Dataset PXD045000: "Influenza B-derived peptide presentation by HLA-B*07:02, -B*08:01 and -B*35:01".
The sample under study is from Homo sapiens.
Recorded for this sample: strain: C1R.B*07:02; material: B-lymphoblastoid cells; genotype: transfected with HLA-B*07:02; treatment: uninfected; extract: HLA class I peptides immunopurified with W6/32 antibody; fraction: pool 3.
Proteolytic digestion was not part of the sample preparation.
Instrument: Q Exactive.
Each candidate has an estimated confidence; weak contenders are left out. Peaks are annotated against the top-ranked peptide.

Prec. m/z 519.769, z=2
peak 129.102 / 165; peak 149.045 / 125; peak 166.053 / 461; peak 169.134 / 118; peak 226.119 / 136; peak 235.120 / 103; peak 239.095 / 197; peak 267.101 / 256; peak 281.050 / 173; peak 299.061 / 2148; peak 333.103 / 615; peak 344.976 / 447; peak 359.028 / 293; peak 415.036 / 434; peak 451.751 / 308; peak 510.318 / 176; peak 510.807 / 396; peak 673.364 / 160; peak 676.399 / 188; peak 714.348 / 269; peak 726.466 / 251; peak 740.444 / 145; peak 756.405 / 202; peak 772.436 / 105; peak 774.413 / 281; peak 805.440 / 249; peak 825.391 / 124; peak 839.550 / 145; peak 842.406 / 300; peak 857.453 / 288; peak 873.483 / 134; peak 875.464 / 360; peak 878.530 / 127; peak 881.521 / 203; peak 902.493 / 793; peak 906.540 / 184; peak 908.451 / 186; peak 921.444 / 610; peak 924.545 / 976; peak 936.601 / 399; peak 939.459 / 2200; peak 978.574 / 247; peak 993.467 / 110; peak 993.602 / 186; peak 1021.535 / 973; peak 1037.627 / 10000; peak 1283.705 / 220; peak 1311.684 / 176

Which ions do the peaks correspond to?
mz,ion
166.05,y1 +M[+15.9949]
267.10,y2 +T
714.35,y6
842.41,y7 +Q
939.46,y8 +P
772.44,b7
873.48,b8 +T
875.46,y8-CH4SO
921.44,y8-H2O
169.13,a2

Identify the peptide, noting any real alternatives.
{"VPQKFTATM[+15.9949]": "almost certain"}

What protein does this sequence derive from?
Protein lin-9 homolog (LIN9, Q5TKA1), residues 86 to 94.

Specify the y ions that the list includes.
y1, y2, y6, y7 and y8.

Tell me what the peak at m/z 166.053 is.
The peak at m/z 166.053 is the ion y1, which here means the last residue (M), charge 1+.

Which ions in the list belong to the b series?
b7 and b8.